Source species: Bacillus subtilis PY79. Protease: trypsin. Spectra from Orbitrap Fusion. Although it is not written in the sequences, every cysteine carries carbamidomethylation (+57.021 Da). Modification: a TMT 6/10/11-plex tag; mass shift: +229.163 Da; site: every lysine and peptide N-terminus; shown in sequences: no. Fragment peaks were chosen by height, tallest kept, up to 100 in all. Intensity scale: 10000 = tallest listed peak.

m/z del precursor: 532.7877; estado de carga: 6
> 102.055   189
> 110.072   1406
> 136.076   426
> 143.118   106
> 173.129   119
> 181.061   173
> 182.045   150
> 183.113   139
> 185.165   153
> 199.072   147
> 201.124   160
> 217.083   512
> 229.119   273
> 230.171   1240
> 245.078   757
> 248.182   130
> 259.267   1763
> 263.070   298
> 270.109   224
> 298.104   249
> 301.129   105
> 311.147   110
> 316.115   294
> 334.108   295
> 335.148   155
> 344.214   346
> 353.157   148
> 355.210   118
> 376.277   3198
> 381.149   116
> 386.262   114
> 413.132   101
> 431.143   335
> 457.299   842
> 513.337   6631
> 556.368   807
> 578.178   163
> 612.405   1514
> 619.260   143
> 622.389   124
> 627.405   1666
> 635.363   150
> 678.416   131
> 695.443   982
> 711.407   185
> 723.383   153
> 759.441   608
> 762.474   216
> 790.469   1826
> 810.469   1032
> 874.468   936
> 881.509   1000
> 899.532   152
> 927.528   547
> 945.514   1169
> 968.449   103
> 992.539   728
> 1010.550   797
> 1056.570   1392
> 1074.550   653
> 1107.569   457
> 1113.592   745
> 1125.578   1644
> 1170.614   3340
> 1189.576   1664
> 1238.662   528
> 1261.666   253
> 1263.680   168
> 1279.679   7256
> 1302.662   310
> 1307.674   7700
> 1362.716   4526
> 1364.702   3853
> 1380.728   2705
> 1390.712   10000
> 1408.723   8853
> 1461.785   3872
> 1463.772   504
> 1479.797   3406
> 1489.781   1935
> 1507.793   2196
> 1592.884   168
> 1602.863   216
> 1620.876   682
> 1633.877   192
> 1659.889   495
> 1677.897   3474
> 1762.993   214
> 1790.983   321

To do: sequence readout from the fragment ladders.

The precursor sits at m/z 532.7877 with charge 6+, so the neutral mass is 3190.683 Da.

y-ion series, C-terminus onward, starting at 19.018 (water plus a proton):
y1 376.277: +357.259 = K(+229.16)
y2 513.337: +137.060 = H
y3 612.405: +99.068 = V
y4 759.441: +147.036 = M(+15.99)
y5 874.468: +115.027 = D
y6 945.514: +71.046 = A
y7 1074.550: +129.036 = E
y8 1189.576: +115.026 = D
y9 1302.662: +113.086 = L/I
Subtracting the last y ion from MH+: 1889.03 = an unread stretch

Take a proton (1.007) as the start and read the b series from the N-terminus:
b1 344.214: +343.207 = N with the terminal +229.16
b2 457.299: +113.085 = L/I
b3 556.368: +99.069 = V
b4 627.405: +71.037 = A
b5 790.469: +163.064 = Y
b6 927.528: +137.059 = H
b7 1056.570: +129.042 = E
b8 1113.592: +57.022 = G
b9 1170.614: +57.022 = G
b10 1307.674: +137.060 = H
b11 1408.723: +101.049 = T
b12 1507.793: +99.070 = V
b13 1620.876: +113.083 = L/I
b14 1677.897: +57.021 = G
b15 1790.983: +113.086 = L/I

b 1790.983 plus y 1302.662 differs from the neutral mass plus two protons by 99.05 = V

The matched peptide reads NIVAYHEGGHTVIGLVLDEADM(+15.99)VHK and has a calculated mass of 3190.685 Da. The masses do not tell L from I, so that choice is not read from the ladders.

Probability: 99%
Annotated peaks: [(102.055, "E immonium"), (110.072, "H immonium"), (136.076, "Y immonium"), (173.129, "int. TV-CO"), (183.113, "int. TV-H2O"), (201.124, "int. TV"), (217.083, "int. DE-CO"), (229.119, "int. LD"), (230.171, "whole tag"), (245.078, "int. DE"), (263.070, "int. DM(+15.99)"), (298.104, "int. DEA-H2O"), (301.129, "int. YH"), (316.115, "int. DEA"), (334.108, "int. ADM(+15.99)"), (344.214, "b1"), (353.157, "int. GGHT"), (376.277, "y1"), (431.143, "int. DEAD"), (457.299, "b2"), (513.337, "y2"), (556.368, "b3"), (612.405, "y3"), (627.405, "b4"), (695.443, "y4-CH4SO"), (759.441, "y4"), (762.474, "a5"), (790.469, "b5"), (810.469, "y5-CH4SO"), (874.468, "y5"), (881.509, "y6-CH4SO"), (899.532, "a6"), (927.528, "b6"), (945.514, "y6"), (1010.550, "y7-CH4SO"), (1056.570, "b7"), (1074.550, "y7"), (1113.592, "b8"), (1125.578, "y8-CH4SO"), (1170.614, "b9"), (1189.576, "y8"), (1238.662, "y9-CH4SO"), (1279.679, "a10"), (1302.662, "y9"), (1307.674, "b10"), (1380.728, "a11"), (1390.712, "b11-H2O"), (1408.723, "b11"), (1479.797, "a12"), (1489.781, "b12-H2O"), (1507.793, "b12"), (1592.884, "a13"), (1602.863, "b13-H2O"), (1620.876, "b13"), (1659.889, "b14-H2O"), (1677.897, "b14"), (1762.993, "a15"), (1790.983, "b15")]